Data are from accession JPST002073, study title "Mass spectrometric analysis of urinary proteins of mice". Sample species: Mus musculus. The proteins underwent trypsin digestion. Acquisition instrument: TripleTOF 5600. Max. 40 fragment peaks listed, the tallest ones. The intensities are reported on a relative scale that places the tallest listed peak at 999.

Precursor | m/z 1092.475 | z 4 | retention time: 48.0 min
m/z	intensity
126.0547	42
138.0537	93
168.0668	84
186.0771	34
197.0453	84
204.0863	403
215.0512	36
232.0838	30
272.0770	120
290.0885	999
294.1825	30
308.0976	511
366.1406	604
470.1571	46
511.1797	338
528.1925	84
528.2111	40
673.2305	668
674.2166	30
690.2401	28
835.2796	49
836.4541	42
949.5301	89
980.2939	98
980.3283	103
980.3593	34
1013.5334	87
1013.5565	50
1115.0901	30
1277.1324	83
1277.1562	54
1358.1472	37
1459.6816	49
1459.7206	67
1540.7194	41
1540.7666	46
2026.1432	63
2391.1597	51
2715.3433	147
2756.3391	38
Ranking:
#1 AFVEN[+2543.8526]ITVLENSLVFK, probability 0.90
PTMs: an N-glycan of composition HexNAc4Hex5NeuGc3 on N5; Formula: C180H288N26O97; Calculated mass: 4365.8403 Da; Explained intensity: 61%; Bond coverage: 3 of 15; Precursor neutral mass: 4365.871 Da; Stretches of unproven order: A1-V8, E10-V14, F15-K16
Peak labels:
290.0885	oxonium NeuGc-H2O
366.1406	oxonium HexHexNAc
308.0976	oxonium NeuGc
204.0863	oxonium HexNAc
2715.3433	Y5+
138.0537	oxonium HexNAc fragment
949.5301	y8+
1013.5334	Y1++
168.0668	oxonium HexNAc-2H2O
528.1925	oxonium Hex2HexNAc
1277.1324	Y4++
2391.1597	Y3+
836.4541	y7+
1358.1472	Y5++
186.0771	oxonium HexNAc-H2O
1115.0901	Y2++
294.1825	y2+